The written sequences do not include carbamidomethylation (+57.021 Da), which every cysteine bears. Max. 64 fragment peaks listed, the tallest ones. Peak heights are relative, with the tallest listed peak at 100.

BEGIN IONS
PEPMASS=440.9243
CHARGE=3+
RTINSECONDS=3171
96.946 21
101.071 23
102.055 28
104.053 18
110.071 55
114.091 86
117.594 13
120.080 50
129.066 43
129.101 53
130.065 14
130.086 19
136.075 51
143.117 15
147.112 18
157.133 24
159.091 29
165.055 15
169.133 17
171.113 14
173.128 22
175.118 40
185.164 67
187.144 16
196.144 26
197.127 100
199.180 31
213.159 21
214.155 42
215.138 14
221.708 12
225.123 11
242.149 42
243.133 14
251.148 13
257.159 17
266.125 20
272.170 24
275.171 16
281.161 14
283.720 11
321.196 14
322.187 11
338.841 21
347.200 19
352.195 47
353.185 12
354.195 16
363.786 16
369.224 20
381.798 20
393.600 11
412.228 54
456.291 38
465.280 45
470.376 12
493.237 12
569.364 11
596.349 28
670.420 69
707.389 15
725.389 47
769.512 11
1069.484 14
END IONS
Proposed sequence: QIGALLEAIHQK (prob. 99%)
Mods: none | Formula: C59H101N17O17 | Error: -3.8 ppm | Explained intensity: 34% | Bonds covered: 6 of 11 | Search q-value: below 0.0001 | Neutral mass: 1319.751 Da | Residues whose order the peaks leave open: Q1-I2, G3-L6, A8-I9
Peak annotations:
y1 +K: 147.112
y2 +Q: 275.171
y3 +H: 412.228
y5 +AI: 596.349
y6 +E: 725.389
b2 +QI: 242.149
y1-H2O: 129.101
y1-NH3: 130.086
y2-H2O: 257.159
y6-H2O++: 354.195
b2-NH3: 225.123
b3-H2O: 281.161
b4-H2O: 352.195
b4-NH3: 353.185
b5-H2O: 465.280
a1: 101.071
a2: 214.155
AIH internal: 322.187
E immonium: 102.055
H immonium: 110.071

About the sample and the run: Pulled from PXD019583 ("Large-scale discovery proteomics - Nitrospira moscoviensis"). The origin of the sample is Nitrospira moscoviensis. Experimental condition: run type: fraction series; strain: M-1; genome: NZ_CP011801.1; material: cells; medium: NOB mineral salts medium with nitrite; setting: membrane bioreactor, steady state; extract: soluble protein fraction, high pH reversed-phase fractionated; fraction: high pH fraction 6. Proteins were digested with trypsin. Measurements were performed with Q Exactive as the instrument.